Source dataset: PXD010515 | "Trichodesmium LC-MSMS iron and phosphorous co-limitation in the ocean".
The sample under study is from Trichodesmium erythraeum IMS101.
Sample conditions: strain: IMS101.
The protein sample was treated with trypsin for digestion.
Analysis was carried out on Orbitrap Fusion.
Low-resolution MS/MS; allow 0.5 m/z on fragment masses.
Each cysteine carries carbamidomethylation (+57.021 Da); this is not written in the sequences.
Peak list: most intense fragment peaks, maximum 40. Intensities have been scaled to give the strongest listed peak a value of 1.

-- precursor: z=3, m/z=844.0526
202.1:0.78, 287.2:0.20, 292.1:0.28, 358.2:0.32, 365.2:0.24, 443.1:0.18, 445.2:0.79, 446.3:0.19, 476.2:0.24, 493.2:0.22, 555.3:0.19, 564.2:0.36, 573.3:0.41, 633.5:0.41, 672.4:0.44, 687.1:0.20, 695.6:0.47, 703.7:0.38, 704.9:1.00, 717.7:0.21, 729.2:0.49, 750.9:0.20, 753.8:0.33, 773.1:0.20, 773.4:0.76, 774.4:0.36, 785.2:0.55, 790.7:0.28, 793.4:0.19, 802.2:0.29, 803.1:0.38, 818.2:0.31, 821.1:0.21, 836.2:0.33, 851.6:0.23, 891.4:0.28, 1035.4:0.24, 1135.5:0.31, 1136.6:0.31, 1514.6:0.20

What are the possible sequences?
SNYQAQTGQSSQDTNFTVQSPNK
Assignment confidence: almost certain, 99%

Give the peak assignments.
358.2 y3 | 445.2 y4 | 573.3 y5 | 287.2 y5(2+) | 672.4 y6 | 773.4 y7 | 202.1 b2 | 365.2 b3 | 493.2 b4 | 564.2 b5 | 793.4 b7 | 555.3 y5-18 | 476.2 b4-17 | 1135.5 y10 or b21(2+) | 446.3 y4 M+1 | 774.4 y7 M+1

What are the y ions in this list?
y3, y4, y5, y6 and y7.

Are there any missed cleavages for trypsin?
Zero missed sites.

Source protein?
Vesicle-fusing ATPase (Tery_2337, Q112L7), residues 55 to 77.

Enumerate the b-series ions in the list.
b2, b3, b4, b5 and b7.